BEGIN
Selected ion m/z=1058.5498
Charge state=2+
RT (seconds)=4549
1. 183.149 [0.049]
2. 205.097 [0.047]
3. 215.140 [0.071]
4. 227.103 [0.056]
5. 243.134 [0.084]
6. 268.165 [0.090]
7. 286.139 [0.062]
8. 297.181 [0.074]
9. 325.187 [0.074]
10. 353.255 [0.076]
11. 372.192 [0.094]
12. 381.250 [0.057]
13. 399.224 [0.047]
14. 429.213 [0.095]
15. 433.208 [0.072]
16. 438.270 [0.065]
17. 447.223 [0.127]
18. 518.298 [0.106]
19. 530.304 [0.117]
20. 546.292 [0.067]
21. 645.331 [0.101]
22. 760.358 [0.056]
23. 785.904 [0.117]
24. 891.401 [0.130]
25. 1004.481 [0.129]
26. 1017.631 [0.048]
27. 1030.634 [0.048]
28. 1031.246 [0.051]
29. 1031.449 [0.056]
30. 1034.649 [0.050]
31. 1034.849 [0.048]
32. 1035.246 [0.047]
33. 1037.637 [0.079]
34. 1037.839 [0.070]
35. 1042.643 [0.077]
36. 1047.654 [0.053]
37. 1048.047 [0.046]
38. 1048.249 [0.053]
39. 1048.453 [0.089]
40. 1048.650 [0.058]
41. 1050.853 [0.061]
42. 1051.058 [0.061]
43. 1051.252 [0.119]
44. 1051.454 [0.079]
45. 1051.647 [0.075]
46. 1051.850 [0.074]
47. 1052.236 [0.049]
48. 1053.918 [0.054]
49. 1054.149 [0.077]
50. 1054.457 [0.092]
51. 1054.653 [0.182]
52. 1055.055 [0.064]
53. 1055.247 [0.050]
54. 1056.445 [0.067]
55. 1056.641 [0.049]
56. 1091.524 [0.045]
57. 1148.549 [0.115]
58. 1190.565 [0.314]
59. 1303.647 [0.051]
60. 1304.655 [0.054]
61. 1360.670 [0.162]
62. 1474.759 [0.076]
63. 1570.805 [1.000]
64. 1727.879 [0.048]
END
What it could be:
- ELFGVPLGIWIMDDQNIR (99%)
Formula: C97H150N24O27S | Bonds covered: 11 of 17 | Organism: Synechocystis sp. | Residues the ladder does not order: E1-L2, F3-G4, P6-L7, Q15-R18
Annotation:
* 530.304 = y4+
* 645.331 = y5+
* 760.358 = y6+
* 891.401 = y7+
* 1004.481 = y8+
* 1190.565 = y9+
* 1303.647 = y10+
* 1360.670 = y11+
* 1570.805 = y13+
* 785.904 = y13++
* 243.134 = b2+
* 447.223 = b4+
* 546.292 = b5+
* 372.192 = b3-H2O+
* 429.213 = b4-H2O+
* 215.140 = a2+
* 518.298 = a5+
* 205.097 = FG internal
* 268.165 = PLG internal
* 381.250 = PLGI internal
* 1304.655 = y10+ 13C

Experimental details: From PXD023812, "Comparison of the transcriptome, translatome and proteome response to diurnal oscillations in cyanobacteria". The origin of the sample is Synechocystis sp. PCC 6803 substr. GT-I. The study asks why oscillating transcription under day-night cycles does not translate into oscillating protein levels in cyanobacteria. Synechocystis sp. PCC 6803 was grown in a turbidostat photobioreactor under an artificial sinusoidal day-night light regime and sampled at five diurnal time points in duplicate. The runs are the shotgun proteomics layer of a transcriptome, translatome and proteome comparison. Recorded for this sample: strain: PCC 6803 substrain GT-I; material: cells; medium: BG-11; setting: turbidostat photobioreactor, artificial day-night light regime, 7% CO2. Digestion was done with trypsin. Recorded with HCD fragmentation (instrument: Q Exactive HF).